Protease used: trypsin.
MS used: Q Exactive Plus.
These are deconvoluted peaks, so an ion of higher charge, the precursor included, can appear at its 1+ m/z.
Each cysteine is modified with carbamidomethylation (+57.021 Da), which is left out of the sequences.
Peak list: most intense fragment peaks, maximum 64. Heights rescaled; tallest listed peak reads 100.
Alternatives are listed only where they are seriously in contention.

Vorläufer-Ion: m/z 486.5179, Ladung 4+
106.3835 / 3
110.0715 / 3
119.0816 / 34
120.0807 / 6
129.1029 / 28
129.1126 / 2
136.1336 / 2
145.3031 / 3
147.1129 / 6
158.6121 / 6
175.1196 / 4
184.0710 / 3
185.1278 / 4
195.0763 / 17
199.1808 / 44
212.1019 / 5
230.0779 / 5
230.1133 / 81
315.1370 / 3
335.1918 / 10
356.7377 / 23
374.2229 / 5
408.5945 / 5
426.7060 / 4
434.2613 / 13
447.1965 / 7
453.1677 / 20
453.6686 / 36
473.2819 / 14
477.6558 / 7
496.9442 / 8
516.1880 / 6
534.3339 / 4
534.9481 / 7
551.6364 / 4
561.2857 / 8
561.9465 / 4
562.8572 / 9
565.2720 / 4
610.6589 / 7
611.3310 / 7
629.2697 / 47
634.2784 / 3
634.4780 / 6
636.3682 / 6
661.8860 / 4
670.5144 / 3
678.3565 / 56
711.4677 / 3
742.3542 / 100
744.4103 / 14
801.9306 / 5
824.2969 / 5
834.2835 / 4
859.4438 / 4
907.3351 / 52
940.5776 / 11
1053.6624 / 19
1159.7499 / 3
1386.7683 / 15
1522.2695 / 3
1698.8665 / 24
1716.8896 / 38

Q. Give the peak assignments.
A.
y1+: 175.1196
y5++: 356.7377
y7+: 940.5776
y8+: 1053.6624
y9++: 562.8572
y10++: 636.3682
y11+: 1386.7683
y12++: 744.4103
y13++: 801.9306
y13+++: 534.9481
y14+: 1716.8896
y15+++: 610.6589
y14-H2O+: 1698.8665
a2+: 199.1808
Imm-R: 129.1126

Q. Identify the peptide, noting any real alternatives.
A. LLNDTDM(ox)AIIDKRRPR
Match probability: 0.99

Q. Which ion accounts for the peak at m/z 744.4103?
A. Ion: y12++. m/z: 744.4103. Corresponds to the last 12 residues (TDMAIIDKRRPR), charge 2+.

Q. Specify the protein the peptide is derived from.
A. Ribose-phosphate pyrophosphokinase (prs, P0A719), residues 183 to 198.

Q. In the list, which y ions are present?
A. y1, y5, y7, y8, y9, y10, y11, y12, y13, y14 and y15.

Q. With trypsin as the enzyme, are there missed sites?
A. The peptide has 2, after K12 and R13.